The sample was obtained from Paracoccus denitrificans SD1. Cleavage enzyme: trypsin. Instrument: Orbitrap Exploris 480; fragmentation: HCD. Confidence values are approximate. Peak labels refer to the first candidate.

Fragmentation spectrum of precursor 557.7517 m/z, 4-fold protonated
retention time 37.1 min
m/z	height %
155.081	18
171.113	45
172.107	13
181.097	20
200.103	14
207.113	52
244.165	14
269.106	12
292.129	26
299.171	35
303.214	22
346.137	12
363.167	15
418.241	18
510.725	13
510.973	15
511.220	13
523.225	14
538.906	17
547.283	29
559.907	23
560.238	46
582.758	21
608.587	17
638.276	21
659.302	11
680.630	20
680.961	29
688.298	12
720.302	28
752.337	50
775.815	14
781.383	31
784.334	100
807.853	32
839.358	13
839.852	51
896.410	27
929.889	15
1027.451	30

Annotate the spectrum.
y2 +RK = 303.214, y3 +D = 418.241, y4 +E = 547.283, y6 +SF = 781.383, y7 +D = 896.410, y8 +M = 1027.451, y9++ +H = 582.758, y11++ +M(ox)Q = 720.302, y13++ +GA = 784.334, y13+++ = 523.225, y15++ +YQ = 929.889, b2 +GI = 171.113, b3 +Q = 299.171, y10-NH3++ = 638.276, y13-CH4SO++ = 752.337, y13-NH3++ = 775.815, y14-H2O++ = 839.358, y14-NH3++ = 839.852, internal QA-CO = 172.107, internal QA = 200.103, internal HM = 269.106, internal YQ = 292.129, internal QAY = 363.167

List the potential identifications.
GIQAYQGAM(ox)QHMDSFEDRK
Assignment confidence: confident

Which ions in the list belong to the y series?
y2, y3, y4, y6, y7, y8, y9, y11, y13 and y15.

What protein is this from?
3-hydroxy-D-aspartate aldolase (bhcC, A1B8Z1), residues 188 to 206.

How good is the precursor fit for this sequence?
Using the theoretical m/z of 557.7519, one obtains an error of -0.4 ppm.

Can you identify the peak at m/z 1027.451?
The annotation at m/z 1027.451 is y8, which stands for the last 8 residues (MDSFEDRK), charge 1+.